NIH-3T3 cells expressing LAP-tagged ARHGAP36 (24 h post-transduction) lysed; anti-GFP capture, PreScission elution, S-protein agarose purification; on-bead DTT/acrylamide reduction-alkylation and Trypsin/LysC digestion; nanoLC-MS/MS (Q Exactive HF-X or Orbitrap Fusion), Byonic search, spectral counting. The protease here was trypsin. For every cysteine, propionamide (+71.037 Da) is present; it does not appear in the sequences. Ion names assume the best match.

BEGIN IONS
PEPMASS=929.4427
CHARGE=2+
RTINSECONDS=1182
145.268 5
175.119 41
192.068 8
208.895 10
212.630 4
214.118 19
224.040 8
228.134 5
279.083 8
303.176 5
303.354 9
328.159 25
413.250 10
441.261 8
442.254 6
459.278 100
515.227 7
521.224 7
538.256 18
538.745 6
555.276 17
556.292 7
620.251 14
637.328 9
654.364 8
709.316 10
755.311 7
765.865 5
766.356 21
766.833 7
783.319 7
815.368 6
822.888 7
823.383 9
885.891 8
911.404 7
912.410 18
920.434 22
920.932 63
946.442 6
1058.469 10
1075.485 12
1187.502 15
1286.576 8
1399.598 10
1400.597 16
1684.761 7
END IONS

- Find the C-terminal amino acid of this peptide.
  Arginine [R].

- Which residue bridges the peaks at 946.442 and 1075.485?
  With a residue mass of 129.043, glutamate (E) matches the gap of 129.043.

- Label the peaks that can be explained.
  175.12 [y1+]; 214.12 [b2+]; 228.13 [internal NL]; 328.16 [b3+]; 442.25 [y3-NH3+]; 459.28 [y3+]; 556.29 [y4-H2O+]; 637.33 [b6-NH3+]; 654.36 [b6+]; 709.32 [y12++]; 765.87 [y13++]; 815.37 [y7-NH3+]; 822.89 [y14++]; 823.38 [y14++ isotope]; 920.43 [parent-H2O++]; 920.93 [parent-NH3++]; 946.44 [y8+]; 1058.47 [y9-NH3+]; 1075.49 [y9+]; 1187.50 [y10-NH3+]; 1286.58 [y11-NH3+]; 1399.60 [b13+]; 1400.60 [y12-NH3+]

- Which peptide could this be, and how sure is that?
  1. VNNLNVEENNSGDQRR [99%]

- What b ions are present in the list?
  b2, b3, b6 and b13.

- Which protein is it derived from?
  Melanoma-associated antigen D1 (Maged1, Q9QYH6), residues 247 to 262.

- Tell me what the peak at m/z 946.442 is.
  Ion y8+ is the peak at m/z 946.442: the last 8 residues (NNSGDQRR), charge 1+.